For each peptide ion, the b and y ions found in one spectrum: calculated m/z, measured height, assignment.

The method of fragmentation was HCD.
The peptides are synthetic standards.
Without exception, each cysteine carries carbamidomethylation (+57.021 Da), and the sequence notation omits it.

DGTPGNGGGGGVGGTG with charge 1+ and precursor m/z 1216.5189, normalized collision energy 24
504.2412 (3) y_7
561.2627 (5) y_8
618.2842 (8) y_9
675.3057 (13) y_10
770.3064 (5) b_10
789.3486 (3) y_11
827.3278 (4) b_11
926.3962 (26) b_12
943.4228 (100) y_13
983.4177 (7) b_13
1040.4392 (5) b_14
1044.4705 (5) y_14
1141.4868 (9) b_15

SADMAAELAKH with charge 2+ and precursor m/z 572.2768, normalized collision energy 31
156.0768 (81) y_1
159.0764 (38) b_2
274.1034 (100) b_3
284.1717 (16) y_2
299.1714 (1) y_5²⁺
355.2088 (14) y_3
370.2085 (7) y_7²⁺
405.1439 (11) b_4
435.7287 (21) y_8²⁺
468.2929 (14) y_4
476.1810 (14) b_5
493.2422 (42) y_9²⁺
528.7607 (14) y_10²⁺
547.2181 (7) b_6
597.3355 (21) y_5
668.3726 (63) y_6
676.2607 (5) b_7
739.4097 (66) y_7
789.3447 (5) b_8
860.3818 (5) b_9
870.4502 (21) y_8
985.4772 (34) y_9

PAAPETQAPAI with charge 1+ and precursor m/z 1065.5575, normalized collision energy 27
169.0972 (3) b_2
240.1343 (8) b_3
300.1918 (11) y_3
337.1870 (2) b_4
371.2289 (5) y_4
466.2296 (14) b_5
567.2773 (12) b_6
600.3351 (3) y_6
695.3359 (39) b_7
766.3730 (100) b_8
826.4305 (30) y_8
863.4258 (4) b_9
897.4677 (10) y_9
934.4629 (11) b_10

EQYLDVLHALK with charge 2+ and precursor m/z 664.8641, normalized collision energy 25
147.1128 (27) y_1
258.1085 (100) b_2
260.1969 (16) y_2
331.2340 (33) y_3
398.2398 (2) y_7²⁺
421.1718 (36) b_3
454.7818 (10) y_8²⁺
468.2929 (49) y_4
534.2559 (7) b_4
535.2693 (3) b_9²⁺
536.3135 (45) y_9²⁺
581.3770 (44) y_5
600.3428 (12) y_10²⁺
649.2828 (5) b_5
680.4454 (43) y_6
748.3512 (6) b_6
795.4723 (98) y_7
861.4352 (4) b_7
908.5564 (60) y_8
998.4942 (5) b_8
1069.5312 (5) b_9
1071.6198 (90) y_9
1182.6154 (9) b_10

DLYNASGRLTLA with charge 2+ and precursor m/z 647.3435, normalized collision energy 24
203.1390 (53) y_2
229.1183 (54) b_2
304.1867 (9) y_3
392.1816 (34) b_3
394.7349 (1) y_8²⁺
417.2708 (5) y_4
439.2118 (8) b_8²⁺
451.7563 (2) y_9²⁺
495.7538 (8) b_9²⁺
506.2245 (17) b_4
533.2880 (57) y_10²⁺
546.2776 (42) b_10²⁺
573.3719 (4) y_5
577.2617 (40) b_5
589.8300 (2) y_11²⁺
602.8196 (16) b_11²⁺
630.3933 (37) y_6
664.2937 (7) b_6
717.4254 (100) y_7
788.4625 (65) y_8
877.4163 (12) b_8
902.5054 (92) y_9
990.5003 (22) b_9
1065.5687 (30) y_10
1091.5480 (46) b_10

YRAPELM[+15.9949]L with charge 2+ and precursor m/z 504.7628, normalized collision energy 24
132.1019 (11) y_1
279.1373 (29) y_2
320.1717 (5) b_2
365.6978 (12) b_6²⁺
391.2088 (4) b_3
392.2214 (7) y_3
439.2155 (100) b_7²⁺
617.3042 (20) b_5
618.3167 (8) y_5
689.3538 (5) y_6
730.3882 (60) b_6
877.4236 (27) b_7

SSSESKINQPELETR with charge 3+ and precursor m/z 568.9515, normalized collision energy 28
175.0713 (27) b_2
175.1190 (3) y_1
276.1666 (15) y_2
372.6980 (41) y_6²⁺
391.1460 (2) b_4
405.2092 (8) y_3
417.2036 (3) b_8²⁺
481.2329 (4) b_9²⁺
518.2933 (24) y_4
614.3383 (8) y_10²⁺
647.3359 (15) y_5
657.8542 (26) y_11²⁺
719.3570 (5) b_7
722.3755 (15) y_12²⁺
744.3887 (100) y_6
765.8915 (74) y_13²⁺
809.4076 (10) y_14²⁺
833.4000 (9) b_8
872.4472 (6) y_7
961.4585 (9) b_9
986.4902 (14) y_8
1099.5742 (9) y_9

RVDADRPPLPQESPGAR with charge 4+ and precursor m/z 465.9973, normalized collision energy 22
200.6188 (14) y_4²⁺
244.1348 (5) y_5²⁺
303.1775 (5) y_3
357.1881 (2) b_6²⁺
373.2086 (2) b_10³⁺
400.2303 (46) y_4
405.7145 (4) b_7²⁺
415.8948 (4) b_11³⁺
421.2118 (11) y_8²⁺
458.9090 (8) b_12³⁺
487.2623 (16) y_5
487.9197 (5) b_13³⁺
510.7829 (100) b_9²⁺
616.3049 (16) y_6
623.3386 (24) b_11²⁺
687.8599 (27) b_12²⁺
731.3759 (9) b_13²⁺
744.3635 (2) y_7

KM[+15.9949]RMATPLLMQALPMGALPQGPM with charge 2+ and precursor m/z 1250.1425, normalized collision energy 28
247.1111 (4) y_2
304.1326 (6) y_3
432.1911 (1) y_4
529.2439 (100) y_5
634.3163 (1) b_5
642.3279 (12) y_6
735.3640 (3) b_6
751.4062 (3) b_13²⁺
929.4821 (7) b_17²⁺
945.5009 (3) b_8
986.0242 (16) b_18²⁺
998.4798 (39) y_10
1058.5850 (4) b_9
1098.5798 (16) b_20²⁺
1111.5638 (3) y_11
1127.0906 (10) b_21²⁺
1189.6254 (3) b_10
1310.6595 (3) y_13
1317.6840 (3) b_11
1388.7211 (3) b_12
1501.8052 (26) b_13
1971.0410 (14) b_18

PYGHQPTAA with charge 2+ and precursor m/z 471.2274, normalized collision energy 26
161.0921 (44) y_2
262.1397 (15) y_3
292.1348 (21) b_5²⁺
340.6612 (11) b_6²⁺
359.1925 (59) y_4
391.1850 (91) b_7²⁺
426.7036 (63) b_8²⁺
455.2037 (28) b_4
583.2623 (100) b_5
681.3315 (27) y_7
844.3948 (47) y_8

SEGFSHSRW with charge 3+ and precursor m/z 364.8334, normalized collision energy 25
205.0972 (7) y_1
217.0819 (14) b_2
293.1483 (13) y_4²⁺
336.6642 (34) y_5²⁺
361.1983 (2) y_2
410.1985 (10) y_6²⁺
438.7092 (100) y_7²⁺
448.2303 (20) y_3
503.2305 (15) y_8²⁺
585.2892 (11) y_4
672.3212 (21) y_5

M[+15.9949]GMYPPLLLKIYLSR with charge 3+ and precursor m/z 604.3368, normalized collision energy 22
175.1190 (1) y_1
205.0641 (16) b_2
336.1046 (34) b_3
446.7844 (1) y_7²⁺
499.1680 (9) b_4
538.2984 (4) y_4
608.3948 (5) y_10²⁺
651.3824 (5) y_5
656.9212 (84) y_11²⁺
738.4529 (100) y_12²⁺
803.9731 (13) y_13²⁺
832.4838 (13) y_14²⁺
892.5615 (1) y_7
919.4416 (2) b_8
1032.5256 (2) b_9

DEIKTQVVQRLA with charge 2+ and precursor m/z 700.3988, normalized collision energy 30
245.0768 (3) b_2
358.1609 (17) b_3
359.2401 (20) y_3
486.2558 (13) b_4
487.2987 (27) y_4
521.8220 (37) y_9²⁺
599.3329 (27) b_10²⁺
655.8750 (23) b_11²⁺
685.4355 (37) y_6
715.3621 (7) b_6
813.4941 (50) y_7
913.4989 (7) b_8
914.5418 (100) y_8
1042.6367 (10) y_9

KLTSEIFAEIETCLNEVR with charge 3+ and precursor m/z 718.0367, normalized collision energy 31
175.1190 (20) y_1
274.1874 (24) y_2
343.2340 (4) b_3
395.6974 (6) y_6²⁺
403.2299 (11) y_3
410.2342 (4) b_7²⁺
445.7527 (5) b_8²⁺
446.2213 (8) y_7²⁺
510.2740 (7) b_9²⁺
517.2729 (46) y_4
559.3086 (10) b_5
566.8160 (2) b_10²⁺
630.3569 (46) y_5
672.3926 (31) b_6
681.8612 (2) b_12²⁺
790.3876 (52) y_6
819.4611 (34) b_7
890.4982 (36) b_8
891.4353 (100) y_7
939.9613 (2) b_16²⁺
1019.5408 (90) b_9
1132.6249 (18) b_10
1261.6675 (7) b_11